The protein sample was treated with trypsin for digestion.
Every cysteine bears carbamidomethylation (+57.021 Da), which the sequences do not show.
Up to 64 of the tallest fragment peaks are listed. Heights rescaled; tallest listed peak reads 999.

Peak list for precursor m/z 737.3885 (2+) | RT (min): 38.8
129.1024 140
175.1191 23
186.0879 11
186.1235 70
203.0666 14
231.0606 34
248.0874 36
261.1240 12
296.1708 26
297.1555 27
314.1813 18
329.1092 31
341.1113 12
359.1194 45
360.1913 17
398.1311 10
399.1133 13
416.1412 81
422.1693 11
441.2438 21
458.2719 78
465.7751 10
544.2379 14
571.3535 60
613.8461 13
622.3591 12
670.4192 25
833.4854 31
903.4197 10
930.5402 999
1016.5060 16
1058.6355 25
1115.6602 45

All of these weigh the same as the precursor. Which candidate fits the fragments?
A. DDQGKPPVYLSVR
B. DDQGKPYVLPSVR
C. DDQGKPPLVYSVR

Option B. Matches among the b and y ions: 11 for A, 16 for B and 11 for C.

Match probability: 99%
Annotation: 175.1191 y1 +R, 458.2719 y4 +PSV, 571.3535 y5 +L, 670.4192 y6 +V, 833.4854 y7 +Y, 930.5402 y8 +P, 465.7751 y8(2+), 1058.6355 y9 +K, 1115.6602 y10 +G, 622.3591 y11(2+) +Q, 231.0606 b2 +DD, 359.1194 b3 +Q, 416.1412 b4 +G, 544.2379 b5 +K, 903.4197 b8 +PYV, 1016.5060 b9 +L, 441.2438 y4-NH3, 613.8461 y11-NH3(2+), 341.1113 b3-H2O, 398.1311 b4-H2O, 399.1133 b4-NH3, 203.0666 a2, 186.0879 int QG, 186.1235 int GK, 261.1240 int PY, 314.1813 int QGK, 360.1913 int PYV